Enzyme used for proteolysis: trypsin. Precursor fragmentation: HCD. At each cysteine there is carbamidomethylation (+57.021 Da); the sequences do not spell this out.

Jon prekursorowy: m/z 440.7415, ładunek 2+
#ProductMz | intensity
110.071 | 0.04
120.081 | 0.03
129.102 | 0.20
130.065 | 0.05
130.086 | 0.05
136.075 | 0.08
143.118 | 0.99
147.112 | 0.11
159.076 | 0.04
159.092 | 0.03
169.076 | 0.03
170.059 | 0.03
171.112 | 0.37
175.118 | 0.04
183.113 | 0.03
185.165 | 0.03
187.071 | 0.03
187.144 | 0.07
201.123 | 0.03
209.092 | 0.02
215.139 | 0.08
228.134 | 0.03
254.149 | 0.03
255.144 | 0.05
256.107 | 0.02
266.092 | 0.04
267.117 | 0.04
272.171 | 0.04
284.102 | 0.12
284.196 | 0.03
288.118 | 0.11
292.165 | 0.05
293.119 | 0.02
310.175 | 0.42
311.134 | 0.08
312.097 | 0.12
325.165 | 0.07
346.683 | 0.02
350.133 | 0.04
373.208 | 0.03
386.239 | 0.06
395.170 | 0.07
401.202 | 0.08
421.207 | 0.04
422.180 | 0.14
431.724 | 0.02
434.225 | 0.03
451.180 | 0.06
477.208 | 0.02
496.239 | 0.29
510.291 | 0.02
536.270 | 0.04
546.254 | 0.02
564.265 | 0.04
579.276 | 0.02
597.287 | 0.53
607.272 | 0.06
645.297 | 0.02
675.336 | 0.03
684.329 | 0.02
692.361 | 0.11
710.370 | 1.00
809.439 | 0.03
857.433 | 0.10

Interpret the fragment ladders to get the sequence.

Charge 2+ and m/z 440.7415 put the neutral mass of the precursor at 879.468 Da.

y ladder, starting at 19.018 for water plus a proton, read from the C-terminus:
y1 147.112: +128.094 = K
y2 310.175: +163.063 = Y
y ion 496.239: +186.064 = maybe W, or A + D, or E + G; order not shown
y ion 597.287: +101.048 = T
y ion 710.370: +113.083 = L/I
y ion 809.439: +99.069 = V
Step from the final y ion to the whole peptide (MH+): 71.04 = A

The b series is read from the N-terminus and starts from a proton (1.007):
b2 171.112: +170.105 = maybe A + V, or G + L/I; order not shown
b3 284.196: +113.084 = L/I

These singly charged ions give only part of the sequence: AVLT<gap 186.064>YK. L stands for leucine or isoleucine, which have the same mass.

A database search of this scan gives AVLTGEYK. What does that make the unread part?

GE accounts for the 186.064 gap (calc. 186.064).
The peptide's calculated mass is 879.470 Da.

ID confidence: high
Ions assigned: 129.102 [y1-H2O]; 130.086 [y1-NH3]; 136.075 [imm. Y]; 143.118 [a2]; 147.112 [y1]; 159.076 [int(TG)]; 171.112 [b2]; 187.071 [int(GE)]; 187.144 [int(LT-CO)]; 215.139 [int(LT)]; 284.196 [b3]; 288.118 [int(TGE)]; 292.165 [y2-H2O]; 310.175 [y2]; 346.683 [y6-H2O 2+]; 350.133 [int(GEY)]; 401.202 [int(LTGE)]; 421.207 [y3-H2O]; 451.180 [int(TGEY)]; 496.239 [y4]; 579.276 [y5-H2O]; 597.287 [y5]; 692.361 [y6-H2O]; 710.370 [y6]; 809.439 [y7]